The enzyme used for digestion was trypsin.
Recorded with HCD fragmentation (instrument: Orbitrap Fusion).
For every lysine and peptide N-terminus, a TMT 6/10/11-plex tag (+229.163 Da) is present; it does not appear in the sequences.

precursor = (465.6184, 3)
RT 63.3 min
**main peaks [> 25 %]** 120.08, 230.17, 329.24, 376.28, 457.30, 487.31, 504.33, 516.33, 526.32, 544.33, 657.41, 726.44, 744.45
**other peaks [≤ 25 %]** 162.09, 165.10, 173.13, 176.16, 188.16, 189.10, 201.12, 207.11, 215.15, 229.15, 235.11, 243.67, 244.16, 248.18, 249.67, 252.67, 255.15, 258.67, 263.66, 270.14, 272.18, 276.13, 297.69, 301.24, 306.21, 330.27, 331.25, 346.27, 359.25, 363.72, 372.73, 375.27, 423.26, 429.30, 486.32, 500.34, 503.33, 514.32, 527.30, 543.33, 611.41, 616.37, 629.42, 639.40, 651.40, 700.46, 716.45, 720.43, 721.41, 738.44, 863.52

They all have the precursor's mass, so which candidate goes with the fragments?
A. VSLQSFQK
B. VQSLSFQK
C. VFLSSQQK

Selected: B, VQSLSFQK.

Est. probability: 0.99
Peak labels:
- y(1), 376.28
- y(2), 504.33
- y(2)++, 252.67
- y(3), 651.40
- y(4), 738.44
- b(1), 329.24
- b(2), 457.30
- b(3), 544.33
- b(4), 657.41
- b(5), 744.45
- y(1)-NH3, 359.25
- y(2)-H2O, 486.32
- y(2)-NH3, 487.31
- y(2)-NH3++, 244.16
- y(4)-H2O, 720.43
- y(4)-NH3, 721.41
- b(3)-H2O, 526.32
- b(3)-NH3, 527.30
- b(4)-H2O, 639.40
- b(5)-H2O, 726.44
- a(1), 301.24
- a(2), 429.30
- a(3), 516.33
- a(4), 629.42
- a(5), 716.45
- int(SL-CO), 173.13
- int(SL), 201.12
- int(SF-CO), 207.11
- int(SF), 235.11
- int(FQ), 276.13
- immonium F, 120.08
- cleaved tag, 230.17